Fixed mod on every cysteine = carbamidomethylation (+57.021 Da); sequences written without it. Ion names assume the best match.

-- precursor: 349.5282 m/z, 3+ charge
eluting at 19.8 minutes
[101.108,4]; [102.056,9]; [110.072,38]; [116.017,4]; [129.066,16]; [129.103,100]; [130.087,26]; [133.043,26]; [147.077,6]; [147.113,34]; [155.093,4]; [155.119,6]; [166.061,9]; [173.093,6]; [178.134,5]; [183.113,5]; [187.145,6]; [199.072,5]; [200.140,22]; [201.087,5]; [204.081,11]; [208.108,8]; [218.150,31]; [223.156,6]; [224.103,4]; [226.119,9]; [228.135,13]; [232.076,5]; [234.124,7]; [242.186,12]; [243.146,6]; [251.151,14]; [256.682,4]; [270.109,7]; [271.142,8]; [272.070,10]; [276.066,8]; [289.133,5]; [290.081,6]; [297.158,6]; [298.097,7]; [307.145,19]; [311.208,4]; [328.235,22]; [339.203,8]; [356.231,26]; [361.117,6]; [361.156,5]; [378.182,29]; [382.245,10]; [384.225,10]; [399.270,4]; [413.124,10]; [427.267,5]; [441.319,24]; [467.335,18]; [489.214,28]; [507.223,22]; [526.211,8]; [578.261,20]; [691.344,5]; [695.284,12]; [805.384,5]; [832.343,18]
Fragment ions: immonium K 101.108, immonium E 102.056, y(1)-H2O 129.103, y(1)-NH3 130.087, immonium C(cam) 133.043, y(1) 147.113, y(2)-H2O 200.140, y(2) 218.150, b(2) 242.186, a(3) 328.235, b(3)-NH3 339.203, b(3) 356.231, int. AEC 361.117, y(3)-NH3 361.156, y(3) 378.182, int. KNIA 427.267, y(4)-H2O 489.214, y(4) 507.223, y(5) 578.261, y(6) 691.344, y(7) 805.384
Candidate sequences:
#1 IKNIAECAK: 0.99
Mods: only the fixed ones
Monoisotopic mass: 1045.5590 Da
Precursor mass error: +3.6 ppm
Matched intensity: 53%
Observed mass: 1045.563 Da
Order taken from the database: I1-K2

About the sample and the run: Recorded for this sample: organism: Treponema sp. T19; material: cell pellet. Proteins were subjected to digestion with trypsin. Instrument used: Q Exactive.